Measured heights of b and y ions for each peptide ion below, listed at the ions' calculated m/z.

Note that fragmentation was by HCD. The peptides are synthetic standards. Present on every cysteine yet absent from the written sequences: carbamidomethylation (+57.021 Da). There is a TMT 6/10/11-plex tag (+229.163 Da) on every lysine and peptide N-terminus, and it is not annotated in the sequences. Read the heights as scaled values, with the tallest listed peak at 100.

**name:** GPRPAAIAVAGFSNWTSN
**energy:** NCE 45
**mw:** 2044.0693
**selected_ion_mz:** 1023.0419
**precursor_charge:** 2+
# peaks
133.06 -> 39 y1
220.09 -> 22 y2
287.19 -> 29 b1
531.83 -> 100 b9++
540.35 -> 29 b3
567.35 -> 64 b10++
595.86 -> 83 b11++
669.40 -> 11 b12++
708.44 -> 10 b5
712.91 -> 6 b13++
769.94 -> 7 b14++
779.47 -> 18 b6
892.56 -> 17 b7
963.59 -> 47 b8
1062.66 -> 11 b9
1133.70 -> 8 b10
1190.72 -> 26 b11
1538.86 -> 4 b14

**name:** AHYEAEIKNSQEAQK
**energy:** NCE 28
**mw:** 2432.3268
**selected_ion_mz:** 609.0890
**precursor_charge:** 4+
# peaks
219.64 -> 5 b2++
252.67 -> 12 y2++
288.19 -> 14 y3++
301.17 -> 15 b3++
301.21 -> 3 b1
352.71 -> 4 y4++
365.69 -> 86 b4++
376.28 -> 64 y1
401.21 -> 50 b5++
416.74 -> 5 y5++
438.27 -> 34 b2
460.26 -> 3 y6++
465.73 -> 100 b6++
467.60 -> 65 b8+++
501.97 -> 2 y9+++
504.33 -> 75 y2
505.62 -> 32 b9+++
517.28 -> 2 y7++
522.27 -> 17 b7++
534.63 -> 42 b10+++
544.98 -> 1 y10+++
568.66 -> 3 y11+++
575.37 -> 59 y3
577.31 -> 28 b11+++
601.33 -> 8 b3
611.68 -> 2 y12+++
620.33 -> 63 b12+++
644.01 -> 23 b13+++
666.03 -> 2 y13+++
686.69 -> 4 b14+++
695.91 -> 24 y8++
700.90 -> 23 b8++
704.41 -> 28 y4
730.37 -> 4 b4
752.45 -> 11 y9++
757.92 -> 14 b9++
801.44 -> 14 b10++
816.97 -> 8 y10++
832.47 -> 6 y5
852.49 -> 17 y11++
865.47 -> 10 b11++
917.01 -> 4 y12++
919.50 -> 3 y6
929.99 -> 8 b12++
965.51 -> 6 b13++
1033.55 -> 3 y7

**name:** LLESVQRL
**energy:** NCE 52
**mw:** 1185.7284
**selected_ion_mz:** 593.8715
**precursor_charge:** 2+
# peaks
132.10 -> 7 y1
288.20 -> 12 y2
343.25 -> 100 b1
416.26 -> 5 y3
456.34 -> 64 b2
515.33 -> 4 y4
585.38 -> 99 b3
602.36 -> 12 y5
672.41 -> 53 b4
731.40 -> 15 y6
771.48 -> 3 b5
844.49 -> 7 y7

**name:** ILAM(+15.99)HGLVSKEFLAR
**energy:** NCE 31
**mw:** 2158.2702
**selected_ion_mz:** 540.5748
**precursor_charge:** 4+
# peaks
175.12 -> 3 y1
406.24 -> 6 b5++
434.75 -> 11 b6++
456.34 -> 2 b2
491.29 -> 4 b7++
495.96 -> 9 y11+++
506.31 -> 1 y4
527.38 -> 8 b3
540.32 -> 15 y7++
540.83 -> 100 b8++
589.86 -> 13 y8++
646.40 -> 10 y9++
674.41 -> 7 b4
674.91 -> 26 y10++
743.44 -> 6 y11++

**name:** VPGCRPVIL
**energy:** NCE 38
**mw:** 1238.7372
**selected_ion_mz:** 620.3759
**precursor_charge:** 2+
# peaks
132.10 -> 1 y1
245.19 -> 5 y2
329.24 -> 87 b1
400.23 -> 20 b5++
441.31 -> 3 y4
448.75 -> 1 b6++
456.26 -> 3 y8++
483.31 -> 3 b3
498.29 -> 7 b7++
554.83 -> 9 b8++
597.41 -> 2 y5
643.34 -> 4 b4
757.44 -> 3 y6
799.44 -> 4 b5
814.46 -> 3 y7
911.51 -> 100 y8

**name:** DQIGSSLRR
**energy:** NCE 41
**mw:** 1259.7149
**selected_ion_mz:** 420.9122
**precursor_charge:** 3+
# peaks
175.12 -> 71 y1
222.66 -> 2 y3++
266.17 -> 3 y4++
309.69 -> 3 y5++
331.22 -> 1 y2
338.20 -> 6 y6++
345.20 -> 67 b1
394.74 -> 5 y7++
458.77 -> 11 y8++
473.26 -> 100 b2
531.34 -> 2 y4
586.34 -> 6 b3
618.37 -> 3 y5
643.36 -> 9 b4
675.39 -> 9 y6
730.39 -> 3 b5
788.47 -> 2 y7
817.43 -> 2 b6
930.51 -> 1 b7

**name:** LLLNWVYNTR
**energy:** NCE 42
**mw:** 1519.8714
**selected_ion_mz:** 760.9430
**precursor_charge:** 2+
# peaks
175.12 -> 45 y1
276.17 -> 14 y2
343.25 -> 100 b1
390.21 -> 9 y3
456.34 -> 68 b2
553.27 -> 15 y4
569.42 -> 37 b3
652.34 -> 12 y5
683.47 -> 81 b4
838.42 -> 13 y6
869.54 -> 33 b5
952.46 -> 17 y7
968.61 -> 11 b6
1065.55 -> 19 y8
1131.68 -> 3 b7
1178.63 -> 21 y9

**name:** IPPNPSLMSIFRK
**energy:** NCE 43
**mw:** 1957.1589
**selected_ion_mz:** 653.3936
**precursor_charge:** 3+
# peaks
340.23 -> 2 y3++
343.25 -> 100 b1
376.28 -> 39 y1
396.77 -> 1 y4++
440.31 -> 7 b2
505.80 -> 5 y6++
532.38 -> 2 y2
562.35 -> 5 y7++
605.86 -> 7 y8++
651.40 -> 24 b4
654.39 -> 56 y9++
679.45 -> 3 y3
711.41 -> 26 y10++
759.94 -> 56 y11++
792.53 -> 2 y4
808.46 -> 53 y12++
835.49 -> 3 b6
879.56 -> 8 y5
948.57 -> 2 b7
1010.60 -> 9 y6
1123.69 -> 3 y7
1210.72 -> 3 y8
1307.77 -> 16 y9
1421.81 -> 5 y10
1518.87 -> 3 y11

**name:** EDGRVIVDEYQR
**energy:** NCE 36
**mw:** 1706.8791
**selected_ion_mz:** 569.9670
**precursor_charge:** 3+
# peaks
175.12 -> 63 y1
344.18 -> 36 b4++
359.21 -> 17 b1
450.26 -> 9 b6++
466.24 -> 24 y3
474.24 -> 99 b2
499.80 -> 7 b7++
531.26 -> 11 b3
557.31 -> 100 b8++
595.28 -> 60 y4
617.83 -> 95 y10++
621.83 -> 47 b9++
675.34 -> 13 y11++
703.36 -> 20 b10++
710.31 -> 34 y5
767.39 -> 11 b11++
809.38 -> 30 y6
922.46 -> 13 y7
1021.53 -> 9 y8